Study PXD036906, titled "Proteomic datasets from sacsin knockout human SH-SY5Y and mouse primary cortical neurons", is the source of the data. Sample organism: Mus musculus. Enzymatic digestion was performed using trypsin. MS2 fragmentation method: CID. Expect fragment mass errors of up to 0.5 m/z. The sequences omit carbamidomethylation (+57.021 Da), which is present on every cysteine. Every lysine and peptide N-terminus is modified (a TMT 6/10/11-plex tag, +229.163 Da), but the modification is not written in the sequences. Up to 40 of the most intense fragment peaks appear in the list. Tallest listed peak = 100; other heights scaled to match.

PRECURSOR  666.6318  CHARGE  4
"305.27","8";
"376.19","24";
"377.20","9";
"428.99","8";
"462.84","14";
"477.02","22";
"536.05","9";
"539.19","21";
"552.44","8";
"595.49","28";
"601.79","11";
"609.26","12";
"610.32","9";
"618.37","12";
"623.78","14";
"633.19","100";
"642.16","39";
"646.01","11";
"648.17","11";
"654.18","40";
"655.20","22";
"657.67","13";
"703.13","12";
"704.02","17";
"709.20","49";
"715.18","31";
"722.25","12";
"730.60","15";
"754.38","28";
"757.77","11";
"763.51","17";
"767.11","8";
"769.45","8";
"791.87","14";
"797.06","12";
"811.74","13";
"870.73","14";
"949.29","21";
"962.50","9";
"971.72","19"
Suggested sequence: EIHLW(ox)FKPEELIDYK
Confidence: 0.90
Formula: C119[13C]12H198N23[15N]3O32
Bond coverage: 11 of 14
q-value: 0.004
Neutral mass: 2662.498 Da
Order not fixed by the main ion series: E1-H3, P8-E9
Peak identities: 376.19 (y1), 539.19 (y2), 654.18 (y3), 618.37 (y8^2+), 797.06 (y9^2+), 870.73 (y10^2+), 971.72 (y11^2+), 648.17 (y11^3+), 609.26 (b3), 305.27 (b3^2+), 722.25 (b4), 462.84 (b5^2+), 715.18 (b7^2+), 477.02 (b7^3+), 552.44 (b9^3+), 595.49 (b10^3+), 949.29 (b11^2+), 633.19 (b11^3+), 709.20 (b13^3+), 754.38 (b8-H2O^2+), 763.51 (b8^2+ or b14^3+), 655.20 (y3 13C)